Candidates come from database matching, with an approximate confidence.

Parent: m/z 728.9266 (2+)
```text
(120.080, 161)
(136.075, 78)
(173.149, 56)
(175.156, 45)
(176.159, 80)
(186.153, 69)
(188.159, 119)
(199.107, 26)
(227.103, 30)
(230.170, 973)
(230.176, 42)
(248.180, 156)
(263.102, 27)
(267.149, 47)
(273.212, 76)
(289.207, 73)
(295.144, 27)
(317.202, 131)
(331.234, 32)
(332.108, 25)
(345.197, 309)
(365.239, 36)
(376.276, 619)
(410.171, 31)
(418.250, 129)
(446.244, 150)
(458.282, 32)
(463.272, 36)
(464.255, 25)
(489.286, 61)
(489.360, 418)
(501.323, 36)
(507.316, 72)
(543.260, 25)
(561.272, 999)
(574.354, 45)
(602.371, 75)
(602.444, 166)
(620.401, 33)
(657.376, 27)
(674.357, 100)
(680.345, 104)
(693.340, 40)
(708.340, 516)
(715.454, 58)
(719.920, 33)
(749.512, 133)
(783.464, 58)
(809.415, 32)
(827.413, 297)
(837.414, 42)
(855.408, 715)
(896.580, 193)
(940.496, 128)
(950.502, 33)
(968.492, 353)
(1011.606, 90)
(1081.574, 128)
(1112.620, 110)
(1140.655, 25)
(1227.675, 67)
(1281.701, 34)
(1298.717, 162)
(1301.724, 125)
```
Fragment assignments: b3 561.272, intact tag 230.170, b5 855.408, y1 376.276, b4 708.340, y2 489.360, b6 968.492, a5 827.413, y5 896.580, y3 602.444, imm. F 120.080, b2 446.244, y4 749.512, b1 317.202, a2 418.250, a6 940.496, b7 1081.574, a4 680.345, y6 1011.606, a1 289.207, int(FF-CO) 267.149, parent-H2O(2+) 719.920, int(DFF) 410.171, int(FF) 295.144, int(DF) 263.102, y7 1140.655, b3-H2O 543.260
Peptide call: (+229.16)-SEDFFILK(+229.16)
Posterior probability: 0.99
Mods: a TMT 6/10/11-plex tag on the N-terminus and a TMT 6/10/11-plex tag on K8
Intensity explained: 73%
Cleavages seen: 7 of 7
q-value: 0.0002
Source protein: N-acyl-phosphatidylethanolamine-hydrolyzing phospholipase D (Napepld, Q769K2)
Species: Rattus norvegicus
Order not shown by the fragments: none

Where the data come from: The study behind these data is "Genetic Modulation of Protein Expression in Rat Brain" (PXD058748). Taxonomy: Rattus norvegicus. Recorded for this sample: material: whole brain. Peptides were produced with trypsin as the protease. Fragmentation by HCD; spectra measured on Orbitrap Fusion.